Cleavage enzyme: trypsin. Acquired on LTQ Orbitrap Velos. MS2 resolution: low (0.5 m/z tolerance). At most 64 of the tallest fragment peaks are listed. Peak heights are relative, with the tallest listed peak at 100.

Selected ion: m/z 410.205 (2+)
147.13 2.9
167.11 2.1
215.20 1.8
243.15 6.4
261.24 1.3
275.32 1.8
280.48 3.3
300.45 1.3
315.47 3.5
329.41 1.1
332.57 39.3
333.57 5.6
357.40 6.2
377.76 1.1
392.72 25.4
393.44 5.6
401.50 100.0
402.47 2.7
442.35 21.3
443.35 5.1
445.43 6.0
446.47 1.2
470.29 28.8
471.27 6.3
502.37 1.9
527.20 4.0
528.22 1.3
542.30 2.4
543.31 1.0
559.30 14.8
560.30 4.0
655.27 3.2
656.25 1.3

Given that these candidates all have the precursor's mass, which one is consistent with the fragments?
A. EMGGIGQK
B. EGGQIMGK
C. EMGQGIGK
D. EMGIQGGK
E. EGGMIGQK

Pick A, EMGGIGQK. Per candidate, the matched b and y ions number 8 for A, 1 for B, 6 for C, 5 for D and 4 for E.

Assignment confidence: 99%
Fragment ions: {"precursor-H2O++": 401.50, "y3": 332.57, "b5-H2O": 470.29, "y6": 559.30, "b2-H2O": 243.15, "b5-H2O iso1": 471.27, "b4-H2O": 357.40, "y4": 445.43, "b6-H2O": 527.20, "y6 iso1": 560.30, "y6++": 280.48, "b7-H2O": 655.27, "y1": 147.13, "y6-NH3": 542.30, "b6-H2O iso1": 528.22, "y4 iso1": 446.47, "y6-NH3 iso1": 543.31}